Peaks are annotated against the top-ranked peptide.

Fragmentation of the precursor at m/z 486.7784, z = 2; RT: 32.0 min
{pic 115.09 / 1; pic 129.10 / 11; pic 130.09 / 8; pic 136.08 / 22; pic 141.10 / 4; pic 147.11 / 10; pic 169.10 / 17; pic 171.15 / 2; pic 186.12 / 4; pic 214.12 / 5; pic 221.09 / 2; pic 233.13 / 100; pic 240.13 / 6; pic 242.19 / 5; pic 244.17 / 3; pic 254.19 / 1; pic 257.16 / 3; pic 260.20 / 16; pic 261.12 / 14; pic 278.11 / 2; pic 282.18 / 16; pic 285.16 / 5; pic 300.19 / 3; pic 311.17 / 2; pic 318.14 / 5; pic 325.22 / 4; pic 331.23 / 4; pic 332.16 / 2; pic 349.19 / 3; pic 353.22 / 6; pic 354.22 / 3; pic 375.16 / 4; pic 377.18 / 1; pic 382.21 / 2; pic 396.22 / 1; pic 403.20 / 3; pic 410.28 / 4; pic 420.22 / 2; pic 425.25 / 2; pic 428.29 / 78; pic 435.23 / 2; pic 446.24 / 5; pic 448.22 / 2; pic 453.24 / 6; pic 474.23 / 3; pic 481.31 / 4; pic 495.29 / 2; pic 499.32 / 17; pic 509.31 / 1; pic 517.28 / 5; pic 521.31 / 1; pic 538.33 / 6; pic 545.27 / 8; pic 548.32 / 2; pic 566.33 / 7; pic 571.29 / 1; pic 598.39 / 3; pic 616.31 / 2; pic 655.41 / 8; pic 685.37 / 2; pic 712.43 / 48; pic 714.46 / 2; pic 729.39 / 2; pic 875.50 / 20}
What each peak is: 129.10 = y1-H2O, 130.09 = y1-NH3, 136.08 = Imm-Y, 141.10 = internal AP-CO, 147.11 = y1, 169.10 = internal AP, 214.12 = internal GGV, 221.09 = internal YG, 233.13 = a2, 240.13 = internal APA, 242.19 = y2-H2O, 260.20 = y2, 261.12 = b2, 278.11 = internal YGG, 282.18 = internal PAL, 285.16 = internal GGVA, 318.14 = b3, 331.23 = y3, 353.22 = internal APAL, 375.16 = b4, 377.18 = internal YGGV, 410.28 = y4-H2O, 428.29 = y4, 474.23 = b5, 499.32 = y5, 517.28 = a6, 545.27 = b6, 598.39 = y6, 655.41 = y7, 712.43 = y8, 875.50 = y9
Proposed peptide: PYGGVAPALK
ID confidence: very strong, 99%
Formula: C46H73N11O12 | Precursor mass error: -1.8 ppm | Share of listed intensity explained: 83% | Cleavages seen: 9 of 9 | From protein: Butyrophilin subfamily 2 member A1 (BTN2A1, Q7KYR7) | Measured neutral mass: 971.542 Da

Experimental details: Sampled organism(s): Homo sapiens. Fragmentation type: HCD.